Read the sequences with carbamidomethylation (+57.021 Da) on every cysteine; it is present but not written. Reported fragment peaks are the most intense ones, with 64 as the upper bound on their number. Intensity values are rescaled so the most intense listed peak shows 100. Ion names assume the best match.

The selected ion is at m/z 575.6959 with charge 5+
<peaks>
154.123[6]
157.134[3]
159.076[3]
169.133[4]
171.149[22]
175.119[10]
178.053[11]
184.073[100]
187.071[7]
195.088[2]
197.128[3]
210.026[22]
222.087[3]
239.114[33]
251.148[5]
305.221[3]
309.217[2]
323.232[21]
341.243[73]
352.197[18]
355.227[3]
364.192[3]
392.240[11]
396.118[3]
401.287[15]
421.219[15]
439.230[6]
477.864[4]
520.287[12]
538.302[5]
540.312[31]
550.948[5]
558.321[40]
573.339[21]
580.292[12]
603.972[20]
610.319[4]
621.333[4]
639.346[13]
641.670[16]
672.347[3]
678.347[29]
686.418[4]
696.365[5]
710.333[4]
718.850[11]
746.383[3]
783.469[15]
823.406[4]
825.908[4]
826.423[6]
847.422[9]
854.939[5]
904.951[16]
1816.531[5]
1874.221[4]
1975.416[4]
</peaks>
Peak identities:
* 175.119 = y1
* 239.114 = b2
* 352.197 = b3
* 392.240 = y7^2+
* 401.287 = y3
* 421.219 = b4-H2O
* 439.230 = b4
* 520.287 = b5-H2O
* 538.302 = b5
* 573.339 = y5
* 621.333 = b6-H2O
* 639.346 = b6
* 678.347 = b7-H2O
* 686.418 = y6
* 696.365 = b7
* 710.333 = y14-NH3^2+
* 718.850 = y14^2+
* 783.469 = y7
* 825.908 = y16^2+
* 904.951 = y18^2+
Proposed peptide: THISVTGEQLASTIEAAISGSPLGDLLR and a calcium ion in place of two protons (+37.947 Da), position not fixed by the fragments [90%]
Source protein: Complement C3 isoform X1 (LOC106564830, A0A1S3L7F1); Taxon: Salmo salar

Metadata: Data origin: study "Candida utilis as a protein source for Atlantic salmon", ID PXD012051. The sample was prepared from Salmo salar. Recorded for this sample: material: blood plasma. Proteins were proteolysed with trypsin. Instrument for these spectra: Q Exactive.